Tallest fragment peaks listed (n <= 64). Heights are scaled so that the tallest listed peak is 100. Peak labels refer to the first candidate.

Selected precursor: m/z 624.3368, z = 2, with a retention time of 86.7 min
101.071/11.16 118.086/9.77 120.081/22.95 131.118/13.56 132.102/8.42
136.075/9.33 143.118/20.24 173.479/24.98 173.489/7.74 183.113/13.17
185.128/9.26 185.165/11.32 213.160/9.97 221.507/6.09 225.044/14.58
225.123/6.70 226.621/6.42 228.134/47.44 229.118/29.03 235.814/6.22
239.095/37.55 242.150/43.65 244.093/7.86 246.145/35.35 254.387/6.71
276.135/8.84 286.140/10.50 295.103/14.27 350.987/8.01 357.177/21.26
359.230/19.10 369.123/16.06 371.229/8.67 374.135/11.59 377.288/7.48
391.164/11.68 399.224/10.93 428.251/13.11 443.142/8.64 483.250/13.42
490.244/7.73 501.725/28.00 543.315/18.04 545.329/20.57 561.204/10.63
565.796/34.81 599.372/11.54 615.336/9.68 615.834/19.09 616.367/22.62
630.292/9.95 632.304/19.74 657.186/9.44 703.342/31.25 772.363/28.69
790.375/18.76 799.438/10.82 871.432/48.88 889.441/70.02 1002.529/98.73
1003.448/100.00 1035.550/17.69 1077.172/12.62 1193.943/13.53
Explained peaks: 101.071 -> imm. Q, 118.086 -> y1, 120.081 -> imm. F, 185.165 -> VL-28 internal, 213.160 -> VL internal, 225.123 -> b2-17, 228.134 -> y2-18, 229.118 -> y2-17, 242.150 -> b2, 244.093 -> QD internal, 246.145 -> y2, 276.135 -> FQ internal, 357.177 -> b3, 359.230 -> y3, 371.229 -> ASVL internal, 391.164 -> QDF internal, 428.251 -> SVLQ internal, 545.329 -> y5, 615.336 -> precursor-18(2+), 616.367 -> y6, 632.304 -> b5, 703.342 -> b6, 772.363 -> b7-18, 790.375 -> b7, 871.432 -> b8-18, 889.441 -> b8, 1002.529 -> b9
Peptide call: IQDFQASVLQV
P(correct): 99%
PTMs: none
Molecular formula: C56H90N14O18
Monoisotopic mass: 1246.6558 Da
Intensity explained: 54%
Backbone bonds with an ion: 8 of 10

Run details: The sample under study is from Homo sapiens. Sample conditions: run type: fraction series; strain: SK-N-MC expressing HLA-A*02:01; material: cells; health: Ewing sarcoma; treatment: untreated; extract: HLA class I peptides (bb7.2 immunoprecipitation); fraction: 4. Digestion: none; peptides measured without protease treatment. Spectrometer: Orbitrap Fusion.